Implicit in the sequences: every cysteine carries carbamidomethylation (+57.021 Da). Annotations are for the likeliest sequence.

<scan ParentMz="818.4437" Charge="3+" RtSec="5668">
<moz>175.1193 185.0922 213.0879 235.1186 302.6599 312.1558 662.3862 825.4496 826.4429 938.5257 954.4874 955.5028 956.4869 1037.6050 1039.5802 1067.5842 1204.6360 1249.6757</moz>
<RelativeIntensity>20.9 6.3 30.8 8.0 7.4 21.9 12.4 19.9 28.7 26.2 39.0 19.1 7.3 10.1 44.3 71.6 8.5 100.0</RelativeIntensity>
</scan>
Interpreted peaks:
175.1193 → y1
662.3862 → y6
825.4496 → y7
938.5257 → y8
1037.6050 → y9
1249.6757 → y11
826.4429 → b8
954.4874 → b10
1067.5842 → b11
1204.6360 → b12
185.0922 → int(PD-CO)
213.0879 → int(PD)
235.1186 → int(HP)
312.1558 → int(PDV)
ID: RGGELLAEAGLHPDVLYTSVLSR (very likely)
Mods: none; Mass error: +0.8 ppm; Intensity explained: 84%; Neutral mass: 2452.309 Da; Stretches of unproven order: R1-E8, A9-G10, P13-D14, T18-S22

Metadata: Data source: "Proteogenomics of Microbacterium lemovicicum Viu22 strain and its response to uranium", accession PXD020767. The biological source of the sample is Microbacterium sp. LEw-1055. Proteins separated by SDS-PAGE, bands sliced and digested with trypsin; peptides analysed by nanoLC-MS/MS on a Q Exactive HF with a 180-min gradient. The protease used was trypsin. The experiment used Q Exactive HF as its mass spectrometer.